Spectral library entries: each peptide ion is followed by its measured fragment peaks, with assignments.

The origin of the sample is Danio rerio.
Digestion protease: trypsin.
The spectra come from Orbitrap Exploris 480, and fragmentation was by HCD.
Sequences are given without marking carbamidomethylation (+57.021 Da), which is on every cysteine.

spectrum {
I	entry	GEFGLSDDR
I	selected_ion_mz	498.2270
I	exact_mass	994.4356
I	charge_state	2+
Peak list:
110.071/9
120.066/6
120.081/100 = imm(F)
124.040/4
129.103/14
130.049/3
130.087/2
131.082/2
132.102/11
136.076/9
141.066/19
143.118/3 = internal GL-CO
147.113/4
150.056/3
156.077/4
157.133/7
159.077/33 = a2
159.092/3
171.112/3 = internal GL
175.119/20 = y1
177.103/4 = internal FG-CO
179.049/5
181.046/7
185.128/3
187.072/22 = b2
187.106/7
187.144/2
191.118/3
201.124/4 = internal LS
203.140/4
205.098/9 = internal FG
215.140/5
219.113/14
227.178/2
249.125/3
253.094/2
255.136/2
272.171/3
273.122/3 = y2-NH3
273.161/2
279.122/2
280.116/10
286.141/2
290.147/31 = y2
294.147/3 = y5-H2O^2
303.148/3 = y5^2
334.140/2 = b3
385.219/4
405.176/6 = y3
441.195/4
452.178/2
475.176/2 = y4-NH3
480.208/2
492.205/40 = y4
605.290/25 = y5
634.316/3
644.298/4 = y6-H2O
645.288/3 = y6-NH3
662.167/4
662.311/87 = y6
712.399/5
763.369/7
774.351/3
809.380/44 = y7
}
Assignment confidence: 99%

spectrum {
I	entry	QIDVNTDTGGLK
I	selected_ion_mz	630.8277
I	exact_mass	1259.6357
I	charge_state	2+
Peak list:
110.071/11
120.081/23
129.066/16
129.102/74 = y1-H2O
130.086/28 = y1-NH3
136.076/16
147.077/14
147.113/81 = y1
156.077/17
171.113/7 = internal GL
173.129/10
175.120/8
187.108/25
196.145/34
197.129/53
201.124/17 = internal ID-CO
214.155/62 = a2
215.139/16
216.099/9 = internal NT
224.141/12 = b2-H2O
225.125/15 = b2-NH3
228.135/11 = internal GGL
229.120/9 = internal ID
229.155/12
230.114/19
240.135/27
242.151/10 = b2
244.131/11
244.164/11
258.145/47
260.198/15 = y2
261.091/25
276.156/51
284.160/7
288.204/8
328.225/9
339.167/17 = b3-H2O
340.149/25 = b3-NH3
353.221/7
356.165/47
357.177/7 = b3
370.212/8
374.240/13 = y4
386.200/7
407.198/28
411.227/9
475.285/32 = y5
590.318/16 = y6
613.304/27
621.823/72 = prec-H2O^2
662.335/7
691.363/35 = y7
733.373/20
768.349/10 = b7-H2O
787.397/12 = y8-H2O
788.382/27 = y8-NH3
805.407/86 = y8
846.452/8
904.473/25 = y9
961.481/9
983.456/9
1019.503/100 = y10
1076.519/9
1132.586/10 = y11
}
Assignment confidence: 99%

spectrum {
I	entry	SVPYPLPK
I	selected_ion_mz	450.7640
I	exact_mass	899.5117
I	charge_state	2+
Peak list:
114.091/4
120.081/5
129.102/3 = y1-H2O
136.065/2
136.076/100 = imm(Y)
145.098/2
147.114/3 = y1
157.134/12
159.113/72 = a2
166.086/20
171.077/2
173.092/14
181.062/3
183.150/4 = internal PL-CO
185.129/32
185.163/1
187.108/11 = b2
189.088/4
199.072/12
203.120/1
207.114/3
211.145/4 = internal PL
215.140/2
217.082/11
221.129/4
223.108/4
226.156/4 = y2-H2O
233.129/31 = internal PY-CO
235.109/2
240.173/2
241.155/2
242.152/2
244.166/36 = y2
249.124/24
251.103/5
253.120/2
261.124/19 = internal PY
267.097/2
267.134/68
268.165/1
277.119/3
286.177/14
316.129/6
320.124/1
320.162/29
334.140/4
338.171/4
344.127/3
357.250/2 = y3
357.713/18 = y6^2
358.170/8
359.179/2
362.135/18
380.146/3
387.240/2
390.199/4
422.289/1
433.244/13
443.264/4
454.303/42 = y4
471.261/10 = internal PYPL
568.314/2 = internal PYPLP
617.368/10 = y5
714.419/28 = y6
}
Assignment confidence: 99%